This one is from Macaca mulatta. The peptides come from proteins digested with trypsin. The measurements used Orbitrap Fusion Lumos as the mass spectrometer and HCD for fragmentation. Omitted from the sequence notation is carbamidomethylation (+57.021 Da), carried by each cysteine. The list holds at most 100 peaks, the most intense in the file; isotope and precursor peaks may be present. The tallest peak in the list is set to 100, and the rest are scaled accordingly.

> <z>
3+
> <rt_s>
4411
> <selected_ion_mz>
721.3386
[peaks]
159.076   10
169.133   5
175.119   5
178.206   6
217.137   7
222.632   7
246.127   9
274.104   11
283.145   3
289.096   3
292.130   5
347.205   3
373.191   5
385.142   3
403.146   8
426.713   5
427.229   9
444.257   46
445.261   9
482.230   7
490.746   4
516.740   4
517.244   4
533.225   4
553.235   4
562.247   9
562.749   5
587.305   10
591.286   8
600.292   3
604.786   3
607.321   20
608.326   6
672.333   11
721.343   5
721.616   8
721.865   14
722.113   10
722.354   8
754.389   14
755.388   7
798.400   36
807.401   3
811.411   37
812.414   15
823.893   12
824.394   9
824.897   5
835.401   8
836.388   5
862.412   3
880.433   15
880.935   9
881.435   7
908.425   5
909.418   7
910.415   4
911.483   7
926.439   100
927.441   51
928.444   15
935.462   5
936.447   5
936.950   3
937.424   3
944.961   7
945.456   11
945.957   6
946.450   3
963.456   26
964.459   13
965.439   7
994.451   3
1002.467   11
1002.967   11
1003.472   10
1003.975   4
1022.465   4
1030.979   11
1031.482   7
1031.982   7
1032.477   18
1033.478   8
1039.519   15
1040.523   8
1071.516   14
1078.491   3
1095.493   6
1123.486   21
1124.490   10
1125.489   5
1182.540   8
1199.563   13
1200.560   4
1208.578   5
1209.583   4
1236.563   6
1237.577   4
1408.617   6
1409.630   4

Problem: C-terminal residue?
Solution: That is arginine (R).

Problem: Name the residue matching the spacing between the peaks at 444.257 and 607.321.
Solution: The interval measures 163.064 and matches tyrosine (Y), residue mass 163.063.

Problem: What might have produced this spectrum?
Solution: TGDEIRYQCIN[Deamidated]GFYPATR
Chance of being right: 99%

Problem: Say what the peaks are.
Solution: 159.076 (b2) | 175.119 (y1) | 222.632 (y4^2) | 274.104 (b3) | 289.096 (QC internal) | 292.130 (YQ internal) | 347.205 (y3) | 403.146 (b4) | 427.229 (y4-NH3) | 444.257 (y4) | 445.261 (y4 iso1) | 482.230 (b8^2) | 562.247 (b9^2) | 562.749 (b9^2 iso1) | 607.321 (y5) | 608.326 (y5 iso1) | 672.333 (b6) | 721.343 (prec^3) | 754.389 (y6) | 755.388 (y6 iso1) | 807.401 (a7) | 811.411 (y7) | 812.414 (y7 iso1) | 823.893 (y13^2) | 824.394 (y13^2 iso1) | 824.897 (y13^2 iso2) | 835.401 (b7) | 880.433 (y14^2) | 880.935 (y14^2 iso1) | 881.435 (y14^2 iso2) | 908.425 (y8-H2O) | 909.418 (y8-NH3) | 910.415 (y8-NH3 iso1) | 926.439 (y8) | 927.441 (y8 iso1) | 928.444 (y8 iso2) | 935.462 (a8) | 936.447 (y15-NH3^2) | 936.950 (y15-NH3^2 iso1) | 944.961 (y15^2) | 945.456 (y15^2 iso1) | 945.957 (y15^2 iso2) | 963.456 (b8) | 964.459 (b8 iso1) | 1002.467 (y16^2) | 1002.967 (y16^2 iso1) | 1003.472 (y16^2 iso2) | 1003.975 (y16^2 iso3) | 1022.465 (y17-NH3^2) | 1030.979 (y17^2) | 1031.482 (y17^2 iso1) | 1031.982 (y17^2 iso2) | 1039.519 (y9) | 1040.523 (y9 iso1) | 1095.493 (a9) | 1123.486 (b9) | 1124.490 (b9 iso1) | 1125.489 (b9 iso2) | 1199.563 (y10) | 1200.560 (y10 iso1) | 1208.578 (a10) | 1209.583 (a10 iso1) | 1236.563 (b10) | 1237.577 (b10 iso1) | 1408.617 (b12) | 1409.630 (b12 iso1)

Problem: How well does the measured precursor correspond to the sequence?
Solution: The m/z should be 721.3372 in theory, so the error is +1.9 ppm.

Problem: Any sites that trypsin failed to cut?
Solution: 1: after R6.

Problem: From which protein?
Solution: Complement factor H (CFH, H9H3P6), residues 286 to 303 (other genes whose proteins hold it: 2).

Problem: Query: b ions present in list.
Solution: b2, b3, b4, b6, b7, b8, b9, b10 and b12.